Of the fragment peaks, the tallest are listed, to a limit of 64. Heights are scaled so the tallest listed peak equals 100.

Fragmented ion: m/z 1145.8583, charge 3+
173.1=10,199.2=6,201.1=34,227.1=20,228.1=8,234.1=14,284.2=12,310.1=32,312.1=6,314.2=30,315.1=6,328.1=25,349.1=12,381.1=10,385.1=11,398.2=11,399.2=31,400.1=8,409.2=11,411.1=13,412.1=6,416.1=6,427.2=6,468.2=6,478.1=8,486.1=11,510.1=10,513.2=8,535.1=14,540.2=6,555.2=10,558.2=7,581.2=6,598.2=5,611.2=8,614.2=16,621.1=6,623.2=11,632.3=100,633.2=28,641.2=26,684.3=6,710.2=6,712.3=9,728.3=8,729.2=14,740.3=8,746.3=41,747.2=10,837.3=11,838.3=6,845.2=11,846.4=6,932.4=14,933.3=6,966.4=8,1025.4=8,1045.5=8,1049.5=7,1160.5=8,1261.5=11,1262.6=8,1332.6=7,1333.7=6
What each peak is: 234.1 y2, 349.1 y3, 478.1 y4, 535.1 y5, 632.3 y6, 746.3 y7, 845.2 y8, 932.4 y9, 1045.5 y10, 1160.5 y11, 1261.5 y12, 1332.6 y13, 201.1 b2, 314.2 b3, 385.1 b4, 611.2 b6, 712.3 b7, 614.2 y6-H2O, 728.3 y7-H2O, 729.2 y7-NH3, 1025.4 b10-H3PO4, 513.2 b10-H3PO4 2+, 173.1 a2, 633.2 y6 13C, 747.2 y7 13C, 846.4 y8 13C, 933.3 y9 13C, 1262.6 y12 13C, 1333.7 y13 13C
Plausible peptides:
- AELAPETTET(+79.97)PVETPETVQATDLSVNPGEDSK 45%
- AELAPETTETPVET(+79.97)PETVQATDLSVNPGEDSK 25%
- AELAPETT(+79.97)ETPVETPETVQATDLSVNPGEDSK 10%
- AELAPETTETPVETPET(+79.97)VQATDLSVNPGEDSK 10%
Positional isomers that this scan does not fully resolve.

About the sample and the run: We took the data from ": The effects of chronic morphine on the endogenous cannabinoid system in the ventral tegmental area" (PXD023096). The sample is from Rattus norvegicus. Sample details: strain: Sprague Dawley; material: ventral tegmental area tissue; extract: RIPA lysate, SDS-PAGE in-gel trypsin digest. These spectra were measured on Orbitrap Fusion Lumos. Fragments were measured at unit resolution, so match them within 0.5 m/z.